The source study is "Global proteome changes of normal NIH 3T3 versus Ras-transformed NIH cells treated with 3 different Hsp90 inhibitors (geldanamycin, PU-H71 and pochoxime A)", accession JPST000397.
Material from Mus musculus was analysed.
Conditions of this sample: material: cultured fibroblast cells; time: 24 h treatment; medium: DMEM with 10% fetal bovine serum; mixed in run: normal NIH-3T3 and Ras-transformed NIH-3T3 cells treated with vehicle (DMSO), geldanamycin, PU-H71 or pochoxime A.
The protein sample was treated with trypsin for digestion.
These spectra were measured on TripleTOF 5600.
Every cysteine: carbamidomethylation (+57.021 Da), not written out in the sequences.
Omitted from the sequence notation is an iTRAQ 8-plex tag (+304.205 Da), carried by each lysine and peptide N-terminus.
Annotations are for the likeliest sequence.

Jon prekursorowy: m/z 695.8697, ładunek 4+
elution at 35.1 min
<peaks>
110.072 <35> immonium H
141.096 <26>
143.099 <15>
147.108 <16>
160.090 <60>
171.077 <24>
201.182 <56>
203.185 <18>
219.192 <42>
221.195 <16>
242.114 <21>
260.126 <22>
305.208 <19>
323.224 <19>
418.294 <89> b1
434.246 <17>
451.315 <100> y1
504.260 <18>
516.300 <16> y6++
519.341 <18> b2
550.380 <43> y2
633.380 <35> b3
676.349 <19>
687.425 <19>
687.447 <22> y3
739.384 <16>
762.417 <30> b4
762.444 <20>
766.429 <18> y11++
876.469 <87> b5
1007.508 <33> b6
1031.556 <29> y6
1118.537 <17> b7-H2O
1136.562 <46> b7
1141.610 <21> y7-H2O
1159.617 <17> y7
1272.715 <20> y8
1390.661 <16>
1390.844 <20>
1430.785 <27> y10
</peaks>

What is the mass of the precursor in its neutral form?
2779.450 Da. Working: subtract the proton mass 1.00728 from the m/z, then multiply by 4.

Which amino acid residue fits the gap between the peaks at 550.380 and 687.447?
The residue mass of histidine (H) is 137.059, which matches the gap of 137.067.

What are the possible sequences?
1. LTNENMEITSALQSEQHVK: secure